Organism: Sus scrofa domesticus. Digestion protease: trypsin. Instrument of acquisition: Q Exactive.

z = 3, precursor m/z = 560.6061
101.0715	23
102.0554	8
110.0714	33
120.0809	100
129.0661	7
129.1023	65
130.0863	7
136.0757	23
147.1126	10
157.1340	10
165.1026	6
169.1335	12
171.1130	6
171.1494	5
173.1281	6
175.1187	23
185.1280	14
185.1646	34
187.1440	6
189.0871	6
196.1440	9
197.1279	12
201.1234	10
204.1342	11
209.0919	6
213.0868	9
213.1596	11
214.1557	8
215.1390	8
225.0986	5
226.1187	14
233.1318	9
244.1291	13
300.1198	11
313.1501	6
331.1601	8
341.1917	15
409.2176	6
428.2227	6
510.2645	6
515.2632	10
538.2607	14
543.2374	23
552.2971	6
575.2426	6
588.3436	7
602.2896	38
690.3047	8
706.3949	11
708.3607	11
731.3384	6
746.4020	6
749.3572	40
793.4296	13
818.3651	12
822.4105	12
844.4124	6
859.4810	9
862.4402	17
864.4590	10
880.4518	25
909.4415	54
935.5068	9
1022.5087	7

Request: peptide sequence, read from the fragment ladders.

For the precursor at m/z 560.6061 in charge state 3+, the neutral mass is 1678.796 Da.

Series: y; read from: C-terminus; start: water plus a proton (19.018):
y1 147.1126: +128.0948 = K
y2 204.1342: +57.0216 = G
y3 341.1917: +137.0575 = H
y4 428.2227: +87.0310 = S
y6 602.2896: +174.0669 = a mass that would fit S + S
y7 749.3572: +147.0676 = F
y8 862.4402: +113.0830 = L/I
From the last y ion to the intact peptide (MH+): 817.36 = an open gap

From a start of one proton (1.007), the b ions read from the N-terminal end:
b2 244.1291: +243.1218 = possibly D + K, or R + S (order not shown)
b3 331.1601: +87.0310 = S
b5 543.2374: +212.0773 = possibly D + P (order not shown)
b6 690.3047: +147.0673 = F
b7 818.3651: +128.0604 = Q

Reading, N- to C-terminus: {243.1218}S{212.0773}FQLF{174.0669}SHGK (unresolved stretches are given as masses). Any L could be I.

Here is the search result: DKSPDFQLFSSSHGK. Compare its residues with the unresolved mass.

DK weighs 243.122, for the gap of 243.1218.
PD weighs 212.080, for the gap of 212.0773.
SS weighs 174.064, for the gap of 174.0669.
Its calculated mass is 1678.795 Da, and the precursor gives 1678.796.

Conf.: 0.99
Ions assigned: 147.1126 y(1), 204.1342 y(2), 341.1917 y(3), 428.2227 y(4), 602.2896 y(6), 749.3572 y(7), 862.4402 y(8), 244.1291 b(2), 331.1601 b(3), 543.2374 b(5), 690.3047 b(6), 818.3651 b(7), 129.1023 y(1)-H2O, 130.0863 y(1)-NH3, 731.3384 y(7)-H2O, 226.1187 b(2)-H2O, 313.1501 b(3)-H2O, 300.1198 int. SPD, 101.0715 immonium Q, 110.0714 immonium H, 120.0809 immonium F